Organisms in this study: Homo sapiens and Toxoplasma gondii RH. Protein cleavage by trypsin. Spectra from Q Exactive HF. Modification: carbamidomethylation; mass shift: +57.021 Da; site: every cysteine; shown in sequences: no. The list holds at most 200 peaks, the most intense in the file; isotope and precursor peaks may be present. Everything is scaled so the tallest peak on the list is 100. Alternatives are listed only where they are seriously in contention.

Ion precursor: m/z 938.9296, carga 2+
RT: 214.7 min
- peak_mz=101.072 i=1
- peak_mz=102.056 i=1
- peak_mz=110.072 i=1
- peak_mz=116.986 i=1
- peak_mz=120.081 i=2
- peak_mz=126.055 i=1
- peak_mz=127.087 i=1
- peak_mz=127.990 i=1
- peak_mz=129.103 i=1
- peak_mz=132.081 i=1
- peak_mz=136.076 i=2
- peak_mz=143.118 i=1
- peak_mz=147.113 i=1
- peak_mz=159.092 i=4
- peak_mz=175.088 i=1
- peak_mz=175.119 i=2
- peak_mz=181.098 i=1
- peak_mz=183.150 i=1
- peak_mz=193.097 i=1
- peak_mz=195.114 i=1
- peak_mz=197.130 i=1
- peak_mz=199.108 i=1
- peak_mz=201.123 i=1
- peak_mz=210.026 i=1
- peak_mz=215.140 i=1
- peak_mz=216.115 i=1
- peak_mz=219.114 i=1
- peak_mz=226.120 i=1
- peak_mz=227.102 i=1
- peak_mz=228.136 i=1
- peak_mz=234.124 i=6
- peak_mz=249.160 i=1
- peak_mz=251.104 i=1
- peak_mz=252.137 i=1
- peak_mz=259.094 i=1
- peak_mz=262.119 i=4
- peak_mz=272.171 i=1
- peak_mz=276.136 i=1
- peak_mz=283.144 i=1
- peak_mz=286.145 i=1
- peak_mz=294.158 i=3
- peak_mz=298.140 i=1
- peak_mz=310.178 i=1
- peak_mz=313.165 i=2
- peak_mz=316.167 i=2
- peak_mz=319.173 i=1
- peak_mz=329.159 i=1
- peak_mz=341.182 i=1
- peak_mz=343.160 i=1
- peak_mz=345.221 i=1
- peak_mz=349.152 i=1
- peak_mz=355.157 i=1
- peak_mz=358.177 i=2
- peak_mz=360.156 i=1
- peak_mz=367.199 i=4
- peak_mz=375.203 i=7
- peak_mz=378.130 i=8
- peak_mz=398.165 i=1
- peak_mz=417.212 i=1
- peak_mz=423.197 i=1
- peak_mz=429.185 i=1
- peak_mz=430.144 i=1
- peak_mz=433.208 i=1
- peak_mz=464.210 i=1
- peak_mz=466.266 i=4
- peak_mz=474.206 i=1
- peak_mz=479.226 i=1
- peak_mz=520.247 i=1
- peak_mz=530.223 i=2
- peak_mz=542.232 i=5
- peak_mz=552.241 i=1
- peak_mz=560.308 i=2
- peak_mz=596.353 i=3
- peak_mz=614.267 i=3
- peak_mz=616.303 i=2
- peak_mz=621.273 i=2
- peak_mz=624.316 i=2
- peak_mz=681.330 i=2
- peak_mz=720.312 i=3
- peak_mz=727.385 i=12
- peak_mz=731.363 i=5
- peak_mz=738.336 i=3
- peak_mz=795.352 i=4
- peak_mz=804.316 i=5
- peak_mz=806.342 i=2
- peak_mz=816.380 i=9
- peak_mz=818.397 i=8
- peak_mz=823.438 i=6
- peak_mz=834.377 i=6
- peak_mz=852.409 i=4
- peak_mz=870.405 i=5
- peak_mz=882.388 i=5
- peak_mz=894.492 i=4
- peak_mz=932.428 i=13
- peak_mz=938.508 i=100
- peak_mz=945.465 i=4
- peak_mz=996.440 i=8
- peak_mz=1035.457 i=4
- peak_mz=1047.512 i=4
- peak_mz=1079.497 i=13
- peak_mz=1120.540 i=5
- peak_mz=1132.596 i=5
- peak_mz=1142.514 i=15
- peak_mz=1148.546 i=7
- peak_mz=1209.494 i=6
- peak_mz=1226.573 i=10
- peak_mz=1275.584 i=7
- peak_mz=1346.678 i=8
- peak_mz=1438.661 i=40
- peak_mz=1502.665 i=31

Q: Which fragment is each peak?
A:
  102.056 imm(E)
  120.081 imm(F)
  129.103 y1-H2O+
  147.113 y1+
  234.124 a2+
  262.119 b2+
  276.136 y2-H2O+
  349.152 int(FNS)
  358.177 b3-NH3+
  360.156 int(PDF)
  375.203 b3+
  423.197 y3+
  552.241 y4+
  621.273 int(PDFFN)
  720.312 y6-H2O+
  731.363 y7-CH4SO+
  738.336 y6+
  795.352 y7+
  818.397 y8-CH4SO+
  882.388 y8+
  996.440 y9+
  1079.497 y10-CH4SO+
  1226.573 b11+
  1438.661 y13-CH4SO+
  1502.665 y13+

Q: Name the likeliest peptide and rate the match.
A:
  NFLPDFFNSGSVEEM(ox)K (0.99)